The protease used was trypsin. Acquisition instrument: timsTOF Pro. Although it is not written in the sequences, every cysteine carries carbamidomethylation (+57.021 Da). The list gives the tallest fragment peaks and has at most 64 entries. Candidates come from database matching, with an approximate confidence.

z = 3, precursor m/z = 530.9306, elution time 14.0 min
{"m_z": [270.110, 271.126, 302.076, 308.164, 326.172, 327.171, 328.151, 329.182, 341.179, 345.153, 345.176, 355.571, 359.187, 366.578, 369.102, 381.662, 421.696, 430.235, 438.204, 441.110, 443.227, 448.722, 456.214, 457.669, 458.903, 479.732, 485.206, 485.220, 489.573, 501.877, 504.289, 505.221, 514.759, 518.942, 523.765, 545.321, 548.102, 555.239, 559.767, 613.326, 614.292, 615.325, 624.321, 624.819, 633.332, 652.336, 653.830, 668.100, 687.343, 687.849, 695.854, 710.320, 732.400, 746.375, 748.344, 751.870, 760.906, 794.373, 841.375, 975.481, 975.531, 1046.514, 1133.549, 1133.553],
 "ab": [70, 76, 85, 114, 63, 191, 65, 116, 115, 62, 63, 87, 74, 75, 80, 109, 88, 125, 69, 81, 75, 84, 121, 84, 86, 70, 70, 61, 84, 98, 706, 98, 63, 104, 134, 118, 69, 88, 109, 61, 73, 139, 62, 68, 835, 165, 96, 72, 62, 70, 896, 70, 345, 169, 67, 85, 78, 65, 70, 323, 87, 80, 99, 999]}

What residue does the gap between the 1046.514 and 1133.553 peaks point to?
Taking the difference yields 87.039, in agreement with serine (S), residue mass 87.032.

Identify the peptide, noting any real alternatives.
AESGLSADQVEGSGKR
Est. probability: 0.99

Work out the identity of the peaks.
504.289 y5; 633.332 y6; 732.400 y7; 975.481 y9; 1046.514 y10; 523.765 y10++; 1133.553 y11; 652.336 y13++; 695.854 y14++; 430.235 y4-NH3; 615.325 y6-H2O; 308.164 y6-H2O++; 479.732 y9-NH3++; 514.759 y10-H2O++; 687.343 y14-NH3++; 270.110 b3-H2O; 841.375 b9-H2O; 329.182 internal GLSA; 345.176 internal SGLS; 687.849 y14-NH3++ 13C

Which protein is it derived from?
Dihydrolipoyllysine-residue succinyltransferase component of 2-oxoglutarate dehydrogenase complex (sucB, Q57AX6), residues 126 to 141.

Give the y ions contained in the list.
y5, y6, y7, y9, y10, y11, y13 and y14.

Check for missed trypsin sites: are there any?
n = 1; after K15.